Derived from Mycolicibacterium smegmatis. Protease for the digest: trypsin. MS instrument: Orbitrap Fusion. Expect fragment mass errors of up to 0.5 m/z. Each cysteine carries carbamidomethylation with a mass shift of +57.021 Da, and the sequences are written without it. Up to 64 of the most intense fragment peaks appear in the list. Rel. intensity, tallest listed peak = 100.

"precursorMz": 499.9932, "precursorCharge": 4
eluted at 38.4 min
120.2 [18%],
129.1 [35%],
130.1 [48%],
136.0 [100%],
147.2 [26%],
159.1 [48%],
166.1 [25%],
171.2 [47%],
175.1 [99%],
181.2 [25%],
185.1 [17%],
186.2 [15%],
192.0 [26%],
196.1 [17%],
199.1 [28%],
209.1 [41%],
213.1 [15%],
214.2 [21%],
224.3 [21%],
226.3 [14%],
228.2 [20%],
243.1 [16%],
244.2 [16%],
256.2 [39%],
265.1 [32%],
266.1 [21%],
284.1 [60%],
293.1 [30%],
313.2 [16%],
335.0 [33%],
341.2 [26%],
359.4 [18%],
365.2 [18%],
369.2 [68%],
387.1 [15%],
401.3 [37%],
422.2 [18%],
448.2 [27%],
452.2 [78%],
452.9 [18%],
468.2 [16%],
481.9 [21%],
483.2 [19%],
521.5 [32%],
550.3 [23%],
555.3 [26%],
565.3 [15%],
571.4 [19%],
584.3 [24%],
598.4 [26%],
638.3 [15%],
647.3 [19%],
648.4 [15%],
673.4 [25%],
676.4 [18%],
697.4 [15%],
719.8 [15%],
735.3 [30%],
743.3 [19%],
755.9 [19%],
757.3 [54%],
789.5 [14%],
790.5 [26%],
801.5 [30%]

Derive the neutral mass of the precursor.
1995.944 Da, calculated as (m/z − 1.00728) × 4.

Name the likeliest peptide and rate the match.
RVLNDDGAYEEPWPAHK [99%]

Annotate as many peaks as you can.
147.2  y1
284.1  y2
452.2  y4
638.3  y5
735.3  y6
256.2  b2
369.2  b3
483.2  b4
598.4  b5
228.2  a2
129.1  a1 or y1-H2O
136.0  imm Y
159.1  imm W

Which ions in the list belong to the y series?
y1, y2, y4, y5 and y6.

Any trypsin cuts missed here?
1 (after R1).